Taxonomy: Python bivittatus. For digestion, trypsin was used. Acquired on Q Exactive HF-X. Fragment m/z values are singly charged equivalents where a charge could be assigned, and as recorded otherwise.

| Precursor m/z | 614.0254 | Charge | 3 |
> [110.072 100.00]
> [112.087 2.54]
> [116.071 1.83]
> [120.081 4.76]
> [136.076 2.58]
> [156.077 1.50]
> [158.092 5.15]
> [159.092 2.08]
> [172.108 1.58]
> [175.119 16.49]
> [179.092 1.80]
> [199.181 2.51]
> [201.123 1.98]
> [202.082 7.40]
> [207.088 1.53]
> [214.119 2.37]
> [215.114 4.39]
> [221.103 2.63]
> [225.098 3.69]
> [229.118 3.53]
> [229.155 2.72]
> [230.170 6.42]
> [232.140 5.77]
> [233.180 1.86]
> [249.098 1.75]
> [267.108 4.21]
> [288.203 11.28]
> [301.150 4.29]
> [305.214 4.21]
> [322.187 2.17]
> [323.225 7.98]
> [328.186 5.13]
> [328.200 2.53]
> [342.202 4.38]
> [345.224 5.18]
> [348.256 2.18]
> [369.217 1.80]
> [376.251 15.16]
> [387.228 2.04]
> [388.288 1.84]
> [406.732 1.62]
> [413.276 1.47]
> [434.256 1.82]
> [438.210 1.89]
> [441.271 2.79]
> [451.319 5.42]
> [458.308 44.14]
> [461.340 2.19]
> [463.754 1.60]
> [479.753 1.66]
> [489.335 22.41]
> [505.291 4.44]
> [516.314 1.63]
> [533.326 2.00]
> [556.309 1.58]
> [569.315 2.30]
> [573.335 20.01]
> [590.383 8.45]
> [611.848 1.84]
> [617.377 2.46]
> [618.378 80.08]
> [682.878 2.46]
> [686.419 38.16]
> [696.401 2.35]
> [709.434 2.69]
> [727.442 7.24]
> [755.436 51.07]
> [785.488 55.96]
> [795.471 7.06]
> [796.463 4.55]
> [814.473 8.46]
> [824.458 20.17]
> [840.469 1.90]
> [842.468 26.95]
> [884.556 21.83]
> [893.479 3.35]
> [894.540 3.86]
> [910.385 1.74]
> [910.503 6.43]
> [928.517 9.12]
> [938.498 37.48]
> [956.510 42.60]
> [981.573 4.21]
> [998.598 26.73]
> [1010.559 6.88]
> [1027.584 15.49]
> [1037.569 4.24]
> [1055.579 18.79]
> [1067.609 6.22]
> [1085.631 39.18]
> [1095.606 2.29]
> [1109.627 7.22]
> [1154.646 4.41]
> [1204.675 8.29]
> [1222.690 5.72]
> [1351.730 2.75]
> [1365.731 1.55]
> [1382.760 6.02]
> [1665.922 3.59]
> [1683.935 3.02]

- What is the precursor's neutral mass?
  1839.054 Da. Working: subtract the proton mass 1.00728 from the m/z, then multiply by 3.

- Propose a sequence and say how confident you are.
  [TMTpro]-ALEHSNVVIN[Deamidated]LIGR (confident)

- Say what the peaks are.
  110.072: imm. H
112.087: imm. R-NH3
158.092: y(1)-NH3
175.119: y(1)
201.123: int. IN[Deamidated]-CO
202.082: int. SN
207.088: int. HS-H2O
214.119: int. NV
215.114: y(2)-NH3
225.098: int. HS
229.118: int. IN[Deamidated]
232.140: y(2)
249.098: int. EH-H2O
267.108: int. EH
301.150: int. SNV
305.214: cleaved tag
328.186: int. VIN[Deamidated]
328.200: y(3)-NH3
342.202: int. IN[Deamidated]L
345.224: y(3)
348.256: a(1)
369.217: b(4)-H2O++
376.251: b(1)
438.210: int. HSNV
441.271: int. VIN[Deamidated]L
458.308: y(4)
461.340: a(2)
489.335: b(2)
556.309: y(5)-NH3
569.315: b(8)-NH3++
573.335: y(5)
590.383: a(3)
611.848: y(11)++
618.378: b(3)
682.878: b(10)-H2O++
686.419: y(6)
727.442: a(4)
755.436: b(4)
785.488: y(7)
814.473: a(5)
824.458: b(5)-H2O
842.468: b(5)
884.556: y(8)
928.517: a(6)
938.498: b(6)-H2O
956.510: b(6)
981.573: y(9)-NH3
998.598: y(9)
1027.584: a(7)
1037.569: b(7)-H2O
1055.579: b(7)
1085.631: y(10)
1154.646: b(8)
1204.675: y(11)-H2O
1222.690: y(11)
1351.730: y(12)
1365.731: b(10)-NH3
1382.760: b(10)